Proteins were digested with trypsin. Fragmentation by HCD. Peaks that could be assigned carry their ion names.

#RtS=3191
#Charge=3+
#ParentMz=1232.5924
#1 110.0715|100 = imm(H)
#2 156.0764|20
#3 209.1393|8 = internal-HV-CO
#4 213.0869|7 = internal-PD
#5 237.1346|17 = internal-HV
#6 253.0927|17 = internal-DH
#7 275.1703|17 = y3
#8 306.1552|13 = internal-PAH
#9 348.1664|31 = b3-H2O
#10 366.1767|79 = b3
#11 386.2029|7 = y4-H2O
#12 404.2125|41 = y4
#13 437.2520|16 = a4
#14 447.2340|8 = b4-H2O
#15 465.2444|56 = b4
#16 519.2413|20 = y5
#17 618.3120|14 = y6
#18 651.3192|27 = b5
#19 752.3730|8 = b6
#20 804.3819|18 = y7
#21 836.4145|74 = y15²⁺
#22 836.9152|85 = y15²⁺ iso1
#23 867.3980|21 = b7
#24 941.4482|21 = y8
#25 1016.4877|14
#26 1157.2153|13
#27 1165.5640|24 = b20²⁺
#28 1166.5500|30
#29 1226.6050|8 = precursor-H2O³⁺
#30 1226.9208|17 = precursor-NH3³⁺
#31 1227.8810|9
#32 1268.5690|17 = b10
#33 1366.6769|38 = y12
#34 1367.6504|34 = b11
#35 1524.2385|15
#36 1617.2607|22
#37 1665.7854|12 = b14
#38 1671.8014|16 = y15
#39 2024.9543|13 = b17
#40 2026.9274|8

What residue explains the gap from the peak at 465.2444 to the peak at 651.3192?
Observed difference: 186.0748. Matching residue: tryptophan (W). Residue mass: 186.0793.

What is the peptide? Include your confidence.
1. LDHVWTDTHYVGLQFPDPAHPNTLHWVDEAGK [confident, 99%]